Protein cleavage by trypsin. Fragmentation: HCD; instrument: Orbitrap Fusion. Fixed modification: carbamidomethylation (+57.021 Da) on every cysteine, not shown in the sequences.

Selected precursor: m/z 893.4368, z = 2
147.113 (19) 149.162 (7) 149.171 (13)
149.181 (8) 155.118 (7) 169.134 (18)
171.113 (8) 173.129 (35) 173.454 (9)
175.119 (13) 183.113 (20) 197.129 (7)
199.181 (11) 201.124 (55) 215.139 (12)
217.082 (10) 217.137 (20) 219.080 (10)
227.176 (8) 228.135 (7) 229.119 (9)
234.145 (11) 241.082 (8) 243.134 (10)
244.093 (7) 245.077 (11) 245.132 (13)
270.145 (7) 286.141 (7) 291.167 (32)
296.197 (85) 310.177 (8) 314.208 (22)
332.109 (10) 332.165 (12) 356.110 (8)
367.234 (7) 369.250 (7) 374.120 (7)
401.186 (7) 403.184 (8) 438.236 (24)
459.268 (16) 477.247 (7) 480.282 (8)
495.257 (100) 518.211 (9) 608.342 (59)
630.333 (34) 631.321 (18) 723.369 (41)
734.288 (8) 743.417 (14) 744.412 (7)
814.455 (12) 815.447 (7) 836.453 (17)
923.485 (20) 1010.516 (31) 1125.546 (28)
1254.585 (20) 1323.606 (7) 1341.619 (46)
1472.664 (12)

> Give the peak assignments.
y1 = 147.113, y2 = 234.145, y3 = 291.167, y4 = 438.236, y5 = 495.257, y6 = 608.342, y7 = 723.369, y8 = 836.453, y9 = 923.485, y10 = 1010.516, y11 = 1125.546, y12 = 1254.585, y13 = 1341.619, y14 = 1472.664, b2 = 201.124, b3 = 314.208, y5-H2O = 477.247, y13-H2O = 1323.606, b2-H2O = 183.113, b3-H2O = 296.197, a2 = 173.129, IG internal = 171.113, SE internal = 217.082, LM-CO internal = 217.137, MS internal = 219.080, LD internal = 229.119, ED internal = 245.077, LM internal = 245.132, DIG internal = 286.141, SED internal = 332.109, SLM internal = 332.165, DSSL internal = 403.184

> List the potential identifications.
ISLMSEDSSLDIGFGSK
Match confidence: 0.99

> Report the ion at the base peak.
The peak at m/z 495.257 is assigned to y5, which represents the last 5 residues (GFGSK), charge 1+.

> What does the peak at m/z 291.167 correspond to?
Peak at m/z 291.167, assigned y3: the last 3 residues (GSK), charge 1+.

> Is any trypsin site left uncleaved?
Zero missed sites.

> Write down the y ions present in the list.
y1, y2, y3, y4, y5, y6, y7, y8, y9, y10, y11, y12, y13 and y14.